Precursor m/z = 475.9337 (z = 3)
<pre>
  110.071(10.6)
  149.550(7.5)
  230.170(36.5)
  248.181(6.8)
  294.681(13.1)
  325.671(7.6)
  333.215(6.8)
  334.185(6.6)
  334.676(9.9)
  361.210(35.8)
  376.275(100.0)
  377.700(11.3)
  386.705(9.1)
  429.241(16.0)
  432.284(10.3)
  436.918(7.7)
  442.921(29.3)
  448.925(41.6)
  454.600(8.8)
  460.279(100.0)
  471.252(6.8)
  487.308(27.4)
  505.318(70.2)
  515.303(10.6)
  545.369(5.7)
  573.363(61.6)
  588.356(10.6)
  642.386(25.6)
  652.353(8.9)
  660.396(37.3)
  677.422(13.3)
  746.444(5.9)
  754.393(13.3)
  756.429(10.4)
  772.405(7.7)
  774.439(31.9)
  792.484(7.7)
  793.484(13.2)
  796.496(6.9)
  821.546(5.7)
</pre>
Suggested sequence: [TMT6plex]-MVLSNM[Oxidation]EK[TMT6plex] [high]
Calculated monoisotopic mass: 1424.7773 Da
Precursor mass error: +1.4 ppm
Matched intensity: 69%
Backbone bonds with an ion: 7 of 7
Organism: Homo sapiens
Observed mass: 1424.779 Da
Stretches of unproven order: none
Assigned peaks: [(230.170, "whole tag"), (333.215, "a1"), (361.210, "b1"), (376.275, "y1"), (432.284, "a2"), (454.600, "p-CH4SO³⁺"), (460.279, "b2"), (487.308, "y2-H2O"), (505.318, "y2"), (545.369, "a3"), (573.363, "b3"), (588.356, "y3-CH4SO"), (642.386, "b4-H2O"), (652.353, "y3"), (660.396, "b4"), (746.444, "a5"), (756.429, "b5-H2O"), (774.439, "b5")]

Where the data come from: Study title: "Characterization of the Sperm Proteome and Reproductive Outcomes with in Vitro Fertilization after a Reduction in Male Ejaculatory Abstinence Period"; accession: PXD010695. The analysed material came from Homo sapiens. Proteins were proteolysed with trypsin. Fragment spectra were generated by HCD and measured on Orbitrap Fusion.